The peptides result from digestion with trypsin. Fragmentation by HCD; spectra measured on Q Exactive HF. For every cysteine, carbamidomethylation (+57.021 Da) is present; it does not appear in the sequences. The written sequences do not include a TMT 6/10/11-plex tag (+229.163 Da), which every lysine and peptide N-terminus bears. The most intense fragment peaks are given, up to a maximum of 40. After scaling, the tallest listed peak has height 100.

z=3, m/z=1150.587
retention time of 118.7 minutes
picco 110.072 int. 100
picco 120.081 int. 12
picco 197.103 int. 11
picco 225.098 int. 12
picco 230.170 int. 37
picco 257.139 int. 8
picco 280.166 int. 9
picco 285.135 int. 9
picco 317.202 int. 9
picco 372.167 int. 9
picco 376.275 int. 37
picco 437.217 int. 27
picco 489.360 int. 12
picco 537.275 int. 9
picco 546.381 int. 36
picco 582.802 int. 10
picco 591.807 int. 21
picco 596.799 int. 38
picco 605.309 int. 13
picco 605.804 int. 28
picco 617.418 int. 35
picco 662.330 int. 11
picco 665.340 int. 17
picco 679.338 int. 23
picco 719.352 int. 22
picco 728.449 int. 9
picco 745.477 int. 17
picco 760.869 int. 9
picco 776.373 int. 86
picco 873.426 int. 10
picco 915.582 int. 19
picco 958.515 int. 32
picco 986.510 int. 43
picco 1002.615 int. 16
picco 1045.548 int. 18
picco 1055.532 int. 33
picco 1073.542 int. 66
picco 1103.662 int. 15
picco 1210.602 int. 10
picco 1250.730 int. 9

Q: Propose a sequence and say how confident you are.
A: SSGGSGGGPLSHFYSGSPTSYFTSGLQAGLK
Reliability: secure
Other contenders: -

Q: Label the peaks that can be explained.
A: 376.275 = y1+ +K; 489.360 = y2+ +L; 546.381 = y3+ +G; 617.418 = y4+ +A; 745.477 = y5+ +Q; 915.582 = y7+ +GL; 1002.615 = y8+ +S; 1103.662 = y9+ +T; 1250.730 = y10+ +F; 317.202 = b1+ +S; 605.309 = b5+; 662.330 = b6+ +G; 719.352 = b7+ +G; 776.373 = b8+ +G; 873.426 = b9+ +P; 986.510 = b10+ +L; 1073.542 = b11+ +S; 1210.602 = b12+ +H; 605.804 = b12++; 679.338 = b13++ +F; 760.869 = b14++ +Y; 728.449 = y5-NH3+; 1055.532 = b11-H2O+; 596.799 = b12-H2O++; 958.515 = a10+; 1045.548 = a11+; 197.103 = SH-CO internal; 225.098 = SH internal; 257.139 = HF-CO internal; 285.135 = HF internal; 372.167 = SHF internal; 110.072 = imm. H; 120.081 = imm. F; 230.170 = tag ion